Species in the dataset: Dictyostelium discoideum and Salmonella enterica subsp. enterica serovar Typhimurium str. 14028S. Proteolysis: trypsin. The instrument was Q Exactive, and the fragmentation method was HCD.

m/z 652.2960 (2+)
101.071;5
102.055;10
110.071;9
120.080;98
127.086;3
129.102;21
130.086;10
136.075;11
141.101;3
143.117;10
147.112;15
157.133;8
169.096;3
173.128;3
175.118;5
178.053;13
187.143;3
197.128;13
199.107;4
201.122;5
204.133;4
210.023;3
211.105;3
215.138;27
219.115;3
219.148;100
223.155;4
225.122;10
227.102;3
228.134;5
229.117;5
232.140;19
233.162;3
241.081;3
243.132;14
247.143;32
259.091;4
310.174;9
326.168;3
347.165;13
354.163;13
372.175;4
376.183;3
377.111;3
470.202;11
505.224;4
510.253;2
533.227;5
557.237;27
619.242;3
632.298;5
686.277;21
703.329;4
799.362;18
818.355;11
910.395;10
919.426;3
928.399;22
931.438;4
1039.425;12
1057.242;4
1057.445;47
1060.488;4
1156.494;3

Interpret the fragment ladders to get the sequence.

The neutral mass of the precursor (m/z 652.2960, 2+) is 1302.577 Da.

y fragments, read from the C-terminus, starting with one water and one proton (19.018):
y1 147.112: +128.094 = K
y2 310.174: +163.062 = Y
y3 470.202: +160.028 = C(+57.02)
y4 557.237: +87.035 = S
y5 686.277: +129.040 = E
y6 799.362: +113.085 = L/I
y7 928.399: +129.037 = E
y8 1057.445: +129.046 = E
Last y ion to whole peptide (MH+): 246.14 = a mass that would fit F + V

b ions: N-terminus first, starting mass one proton (1.007):
b2 247.143: +246.136 = a mass that would fit F + V
b3 376.183: +129.040 = E
b4 505.224: +129.041 = E

Together the steps give (246.136 Da)EELESC[+57.0215]YK, with each open stretch written as its mass. Each L may be isoleucine.

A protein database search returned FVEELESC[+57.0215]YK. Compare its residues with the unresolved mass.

The gap of 246.136 is FV, calculated 246.137.
The peptide's calculated mass is 1302.580 Da.

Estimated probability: 0.99
Assignments:
- y1, 147.112
- y2, 310.174
- y3, 470.202
- y4, 557.237
- y5, 686.277
- y6, 799.362
- y7, 928.399
- y8, 1057.445
- b2, 247.143
- b3, 376.183
- b4, 505.224
- y1-H2O, 129.102
- y1-NH3, 130.086
- y7-H2O, 910.395
- y8-H2O, 1039.425
- a2, 219.148
- internal VE-CO, 201.122
- internal VE-H2O, 211.105
- internal EL-CO, 215.138
- internal EL-H2O, 225.122
- internal VE, 229.117
- internal EE-H2O, 241.081
- internal EL, 243.132
- internal EE, 259.091
- internal EEL-H2O, 354.163
- internal EEL, 372.175
- internal ESC[+57.0215], 377.111
- E immonium, 102.055
- F immonium, 120.080
- Y immonium, 136.075